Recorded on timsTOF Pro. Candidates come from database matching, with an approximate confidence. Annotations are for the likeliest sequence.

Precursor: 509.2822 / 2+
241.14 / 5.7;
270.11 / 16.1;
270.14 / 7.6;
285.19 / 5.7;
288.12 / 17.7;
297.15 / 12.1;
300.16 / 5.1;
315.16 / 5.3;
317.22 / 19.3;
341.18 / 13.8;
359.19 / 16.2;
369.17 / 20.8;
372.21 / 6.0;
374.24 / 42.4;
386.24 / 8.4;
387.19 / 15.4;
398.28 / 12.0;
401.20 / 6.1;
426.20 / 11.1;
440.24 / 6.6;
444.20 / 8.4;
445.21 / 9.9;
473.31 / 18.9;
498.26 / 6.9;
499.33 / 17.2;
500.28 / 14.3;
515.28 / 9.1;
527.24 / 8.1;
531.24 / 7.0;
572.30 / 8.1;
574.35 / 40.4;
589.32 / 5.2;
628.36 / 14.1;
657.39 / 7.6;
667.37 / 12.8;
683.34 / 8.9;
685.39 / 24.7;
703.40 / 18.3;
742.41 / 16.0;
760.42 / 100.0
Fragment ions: b3-H2O = 270.11, internal VGK = 285.19, b3 = 288.12, internal LGE = 300.16, y3-H2O = 315.16, a4 = 359.19, b4-H2O = 369.17, internal TVGK = 386.24, b4 = 387.19, internal VGKL = 398.28, b5-H2O = 426.20, b5 = 444.20, p-H2O++ = 500.28, b6 = 572.30, y5 = 574.35, a7 = 657.39, b7-H2O = 667.37, b7 = 685.39, b8 = 742.41
First choice: GETVGKLGEK [0.99]
Elemental formula: C43H76N12O16
Calculated mass: 1016.5502 Da
Precursor mass error: -0.4 ppm
Explained intensity: 44%
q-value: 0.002
From protein: Seed biotin-containing protein SBP65 (LOC101504303, A0A1S2XET4)
Species: Cicer arietinum
Measured neutral mass: 1016.550 Da
Specificity: one end was not made by the enzyme
Order not fixed by the main ion series: G1-T3, E9-K10